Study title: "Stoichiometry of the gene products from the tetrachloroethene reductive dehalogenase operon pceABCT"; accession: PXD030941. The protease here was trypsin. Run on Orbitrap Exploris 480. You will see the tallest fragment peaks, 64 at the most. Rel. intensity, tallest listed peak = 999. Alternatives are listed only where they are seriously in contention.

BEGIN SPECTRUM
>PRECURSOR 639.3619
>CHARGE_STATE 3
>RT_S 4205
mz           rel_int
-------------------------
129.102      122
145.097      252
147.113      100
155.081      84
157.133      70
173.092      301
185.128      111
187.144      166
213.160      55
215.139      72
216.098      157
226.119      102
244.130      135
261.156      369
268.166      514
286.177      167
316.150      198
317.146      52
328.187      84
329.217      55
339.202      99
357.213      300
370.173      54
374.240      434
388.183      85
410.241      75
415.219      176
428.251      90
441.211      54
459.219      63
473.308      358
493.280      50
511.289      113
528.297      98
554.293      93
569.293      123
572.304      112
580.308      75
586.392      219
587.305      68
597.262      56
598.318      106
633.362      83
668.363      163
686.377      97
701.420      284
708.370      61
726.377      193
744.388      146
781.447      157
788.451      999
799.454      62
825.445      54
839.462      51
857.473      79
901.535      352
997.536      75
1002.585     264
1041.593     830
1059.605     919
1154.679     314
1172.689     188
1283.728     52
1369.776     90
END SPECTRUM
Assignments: 129.102 (y1-18); 145.097 (a2); 147.113 (y1); 155.081 (b2-18); 157.133 (int LA-28); 173.092 (b2); 185.128 (int LA); 187.144 (int TL-28); 213.160 (int IV); 215.139 (int TL); 216.098 (int SQ); 244.130 (y2-17); 261.156 (y2); 268.166 (b3-18); 286.177 (b3); 316.150 (int LSD); 317.146 (int TSQ); 328.187 (int DIV); 329.217 (a4); 339.202 (b4-18); 357.213 (b4); 374.240 (y3); 388.183 (int ATSQ); 410.241 (b5-18); 415.219 (int SDIV); 428.251 (b5); 473.308 (y4); 493.280 (y9-17(2+)); 511.289 (b6-18); 586.392 (y5); 598.318 (b7-18); 633.362 (prec-18(3+)); 701.420 (y6); 726.377 (b8-18); 744.388 (b8); 788.451 (y7); 839.462 (b9-18); 857.473 (b9); 901.535 (y8); 997.536 (b11-18); 1002.585 (y9); 1041.593 (y10-18); 1059.605 (y10); 1154.679 (y11-18); 1172.689 (y11); 1283.728 (y12-17); 1369.776 (y13-18)
Best hit: ATLAATSQIGTLSDIVLNK
Confidence: 99%
Lower-ranked matches: nothing close
Precursor mass error: +0.7 ppm
Share of listed intensity explained: 87%
Backbone bonds with an ion: 15 of 18
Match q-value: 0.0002